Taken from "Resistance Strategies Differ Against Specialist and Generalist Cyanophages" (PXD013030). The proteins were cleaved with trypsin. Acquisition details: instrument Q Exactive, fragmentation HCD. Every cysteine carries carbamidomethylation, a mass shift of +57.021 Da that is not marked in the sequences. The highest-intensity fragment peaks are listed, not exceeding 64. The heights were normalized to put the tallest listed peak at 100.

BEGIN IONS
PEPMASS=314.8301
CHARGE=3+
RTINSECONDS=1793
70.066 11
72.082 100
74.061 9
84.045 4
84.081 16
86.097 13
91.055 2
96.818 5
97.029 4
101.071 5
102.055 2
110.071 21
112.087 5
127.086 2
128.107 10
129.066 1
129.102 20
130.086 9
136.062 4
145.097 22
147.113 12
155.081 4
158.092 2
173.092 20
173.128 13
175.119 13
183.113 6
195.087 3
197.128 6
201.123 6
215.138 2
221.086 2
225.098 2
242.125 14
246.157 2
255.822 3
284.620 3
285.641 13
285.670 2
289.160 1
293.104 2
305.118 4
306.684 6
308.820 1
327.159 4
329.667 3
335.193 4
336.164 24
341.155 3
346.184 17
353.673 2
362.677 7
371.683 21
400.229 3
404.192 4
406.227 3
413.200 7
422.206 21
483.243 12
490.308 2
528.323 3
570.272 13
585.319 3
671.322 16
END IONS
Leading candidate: VTATSHGNR, probability 99%
Modifications: none | Formula: C37H63N15O14 | Mass error: +0.6 ppm | Intensity explained: 68% | Bonds covered: 8 of 8 | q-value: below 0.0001 | Neutral mass: 941.468 Da | Order taken from the database: none
Annotation: 72.082 [immonium V], 74.061 [immonium T], 110.071 [immonium H], 112.087 [immonium R-NH3], 145.097 [internal TA-CO], 155.081 [internal TA-H2O], 158.092 [y1-NH3], 173.092 [internal TA], 173.128 [a2], 175.119 [y1], 183.113 [b2-H2O], 195.087 [internal HG], 201.123 [b2], 225.098 [internal SH], 242.125 [y4++], 285.641 [y5++], 289.160 [y2], 327.159 [y6-H2O++], 336.164 [y6++], 346.184 [y3], 362.677 [y7-H2O++], 371.683 [y7++], 413.200 [y8-H2O++], 422.206 [y8++], 483.243 [y4], 570.272 [y5], 671.322 [y6]